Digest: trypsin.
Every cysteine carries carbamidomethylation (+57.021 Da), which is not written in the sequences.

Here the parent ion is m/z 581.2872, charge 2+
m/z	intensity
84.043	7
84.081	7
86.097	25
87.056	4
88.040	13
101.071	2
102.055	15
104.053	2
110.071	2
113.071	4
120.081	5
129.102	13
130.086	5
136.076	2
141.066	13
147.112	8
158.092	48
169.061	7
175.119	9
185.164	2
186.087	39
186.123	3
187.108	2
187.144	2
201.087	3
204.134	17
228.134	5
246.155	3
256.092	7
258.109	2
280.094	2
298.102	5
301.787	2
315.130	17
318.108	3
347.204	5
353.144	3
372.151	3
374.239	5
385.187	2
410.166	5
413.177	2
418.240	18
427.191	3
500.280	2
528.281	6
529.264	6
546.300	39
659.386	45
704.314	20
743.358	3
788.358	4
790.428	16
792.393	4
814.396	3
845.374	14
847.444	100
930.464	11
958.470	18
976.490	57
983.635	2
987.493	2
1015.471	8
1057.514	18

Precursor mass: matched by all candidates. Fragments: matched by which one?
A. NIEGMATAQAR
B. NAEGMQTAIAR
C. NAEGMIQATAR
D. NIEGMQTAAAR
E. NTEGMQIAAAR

The answer is C.

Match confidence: 0.99
What each peak is: 84.043 E-H2O immonium, 86.097 L/I immonium, 87.056 a1, 101.071 Q immonium, 102.055 E immonium, 104.053 M immonium, 158.092 a2, 169.061 b2-NH3, 175.119 y1, 186.087 b2, 201.087 int(AE), 246.155 y2, 258.109 int(AEG), 298.102 b3-NH3, 315.130 b3, 347.204 y3, 372.151 b4, 418.240 y4, 546.300 y5, 659.386 y6, 790.428 y7, 847.444 y8, 958.470 y9-H2O, 976.490 y9